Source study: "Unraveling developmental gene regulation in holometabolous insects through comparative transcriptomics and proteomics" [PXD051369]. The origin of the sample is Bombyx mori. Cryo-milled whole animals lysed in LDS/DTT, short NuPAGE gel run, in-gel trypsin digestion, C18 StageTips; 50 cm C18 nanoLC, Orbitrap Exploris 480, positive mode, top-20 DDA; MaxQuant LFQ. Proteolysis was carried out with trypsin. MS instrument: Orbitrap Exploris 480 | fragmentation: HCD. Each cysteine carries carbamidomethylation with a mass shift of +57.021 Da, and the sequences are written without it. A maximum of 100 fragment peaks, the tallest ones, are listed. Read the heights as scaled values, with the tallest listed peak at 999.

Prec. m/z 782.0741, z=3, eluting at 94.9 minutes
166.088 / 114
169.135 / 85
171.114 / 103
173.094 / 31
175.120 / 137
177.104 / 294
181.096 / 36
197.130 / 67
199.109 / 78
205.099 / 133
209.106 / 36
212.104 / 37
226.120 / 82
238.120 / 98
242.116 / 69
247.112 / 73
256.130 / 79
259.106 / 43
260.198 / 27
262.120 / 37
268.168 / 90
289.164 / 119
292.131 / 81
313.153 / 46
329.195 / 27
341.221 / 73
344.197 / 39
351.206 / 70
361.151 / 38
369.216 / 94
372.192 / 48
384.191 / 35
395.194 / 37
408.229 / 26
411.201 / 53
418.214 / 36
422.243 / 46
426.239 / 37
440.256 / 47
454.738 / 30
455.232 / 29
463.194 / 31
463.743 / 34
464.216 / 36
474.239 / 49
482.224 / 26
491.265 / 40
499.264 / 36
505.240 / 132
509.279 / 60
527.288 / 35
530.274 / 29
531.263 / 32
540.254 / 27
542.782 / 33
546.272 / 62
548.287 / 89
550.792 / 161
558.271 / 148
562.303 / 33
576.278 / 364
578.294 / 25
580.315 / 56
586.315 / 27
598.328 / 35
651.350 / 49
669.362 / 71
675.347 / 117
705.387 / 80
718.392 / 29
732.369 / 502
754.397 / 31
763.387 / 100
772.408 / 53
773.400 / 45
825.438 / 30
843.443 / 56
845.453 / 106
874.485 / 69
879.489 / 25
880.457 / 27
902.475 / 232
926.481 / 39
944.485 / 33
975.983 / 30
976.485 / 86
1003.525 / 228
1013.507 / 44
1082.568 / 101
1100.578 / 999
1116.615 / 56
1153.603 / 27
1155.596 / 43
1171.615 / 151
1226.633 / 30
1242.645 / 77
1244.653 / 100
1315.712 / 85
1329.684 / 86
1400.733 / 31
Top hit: GFSGGGLPVATASAAPTGLGVASENR 0.99
Modified residues: none
Calculated mass: 2343.1819 Da
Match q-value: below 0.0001
What each peak is: 169.135 (internal PV-CO) | 171.114 (internal GL) | 173.094 (internal AT) | 175.120 (y(1)) | 177.104 (a(2)) | 197.130 (internal PV) | 199.109 (internal PT) | 205.099 (b(2)) | 238.120 (internal PTG-H2O) | 256.130 (internal PTG) | 259.106 (internal SGGG) | 268.168 (internal GLP) | 289.164 (y(2)) | 292.131 (b(3)) | 341.221 (internal LGVA) | 369.216 (internal PVAT) | 426.239 (internal PTGLG) | 440.256 (internal PVATA) | 463.194 (b(6)) | 505.240 (y(4)) | 527.288 (internal PVATAS) | 548.287 (a(7)) | 550.792 (y(11) 2+) | 558.271 (b(7)-H2O) | 576.278 (b(7)) | 586.315 (y(12) 2+) | 675.347 (y(6)) | 732.369 (y(7)) | 754.397 (b(9)-H2O) | 772.408 (b(9)) | 825.438 (b(10)-H2O) | 843.443 (b(10)) | 845.453 (y(8)) | 902.475 (y(9)) | 926.481 (b(11)-H2O) | 944.485 (b(11)) | 1003.525 (y(10)) | 1082.568 (y(11)-H2O) | 1100.578 (y(11)) | 1153.603 (y(12)-H2O) | 1155.596 (b(14)-H2O) | 1171.615 (y(12)) | 1226.633 (b(15)-H2O) | 1242.645 (y(13)) | 1329.684 (y(14)) | 1400.733 (y(15))